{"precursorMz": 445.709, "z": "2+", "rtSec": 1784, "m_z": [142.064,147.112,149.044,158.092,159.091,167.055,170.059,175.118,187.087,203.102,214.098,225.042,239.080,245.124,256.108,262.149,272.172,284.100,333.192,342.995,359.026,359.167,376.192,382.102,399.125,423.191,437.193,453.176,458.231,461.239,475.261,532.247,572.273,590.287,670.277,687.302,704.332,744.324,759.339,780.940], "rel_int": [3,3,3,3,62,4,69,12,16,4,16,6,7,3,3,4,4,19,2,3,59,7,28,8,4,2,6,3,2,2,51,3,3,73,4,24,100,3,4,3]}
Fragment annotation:
175.118,y1 +R
262.149,y2 +S
376.192,y3 +N
475.261,y4 +V
590.287,y5 +D
704.332,y6 +N
158.092,y1-NH3
245.124,y2-NH3
359.167,y3-NH3
458.231,y4-NH3
572.273,y5-H2O
687.302,y6-NH3
284.100,b2-NH3
399.125,b3-NH3
437.193,p-NH3(2+)
159.091,Imm-W
Peptide: WNDVNSR
Confidence: high, 99%
PTMs: none
Share of listed intensity explained: 63%
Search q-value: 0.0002

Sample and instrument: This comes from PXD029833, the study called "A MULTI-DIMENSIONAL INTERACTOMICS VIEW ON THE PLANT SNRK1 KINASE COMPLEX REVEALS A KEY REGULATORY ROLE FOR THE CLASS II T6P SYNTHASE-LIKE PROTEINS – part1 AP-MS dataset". The sample was prepared from Arabidopsis thaliana. Proteolysis was carried out with trypsin.